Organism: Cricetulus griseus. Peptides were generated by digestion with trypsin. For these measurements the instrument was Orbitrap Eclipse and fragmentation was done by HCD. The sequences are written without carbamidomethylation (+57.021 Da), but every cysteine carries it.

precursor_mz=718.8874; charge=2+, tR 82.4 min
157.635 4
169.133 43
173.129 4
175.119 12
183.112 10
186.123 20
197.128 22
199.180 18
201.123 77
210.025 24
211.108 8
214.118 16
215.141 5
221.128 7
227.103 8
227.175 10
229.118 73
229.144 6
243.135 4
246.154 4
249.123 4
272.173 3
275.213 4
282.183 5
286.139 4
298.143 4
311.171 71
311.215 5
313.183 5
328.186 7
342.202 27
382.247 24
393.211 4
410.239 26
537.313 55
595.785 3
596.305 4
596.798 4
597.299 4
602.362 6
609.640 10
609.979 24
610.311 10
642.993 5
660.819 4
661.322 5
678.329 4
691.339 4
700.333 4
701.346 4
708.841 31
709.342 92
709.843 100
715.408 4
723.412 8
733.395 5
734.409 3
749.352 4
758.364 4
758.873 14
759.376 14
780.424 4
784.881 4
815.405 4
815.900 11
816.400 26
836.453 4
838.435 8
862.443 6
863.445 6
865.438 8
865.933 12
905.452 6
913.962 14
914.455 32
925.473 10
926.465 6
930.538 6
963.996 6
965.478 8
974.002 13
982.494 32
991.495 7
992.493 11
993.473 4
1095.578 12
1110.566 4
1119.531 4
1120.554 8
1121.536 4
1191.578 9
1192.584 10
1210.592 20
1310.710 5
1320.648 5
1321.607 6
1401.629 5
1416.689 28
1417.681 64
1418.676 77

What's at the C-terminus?
R = arginine.

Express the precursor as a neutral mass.
1435.760 Da [(m/z − 1.00728) × 2].

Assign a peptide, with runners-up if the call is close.
LLDLGSDSVPPAPR (99%)

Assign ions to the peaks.
537.313 [y5] | 982.494 [y10] | 342.202 [b3] | 199.180 [a2] | 1095.578 [y11] | 175.119 [y1] | 925.473 [y9] | 1192.584 [y12-H2O] | 227.175 [b2] | 838.435 [y8] | 723.412 [y7] | 597.299 [y12-NH3(2+)] | 596.798 [y12-H2O(2+)] | 272.173 [y2]

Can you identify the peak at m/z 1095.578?
The peak at m/z 1095.578 is the ion y11, which here means the last 11 residues (LGSDSVPPAPR), charge 1+.

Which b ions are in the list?
b2 and b3.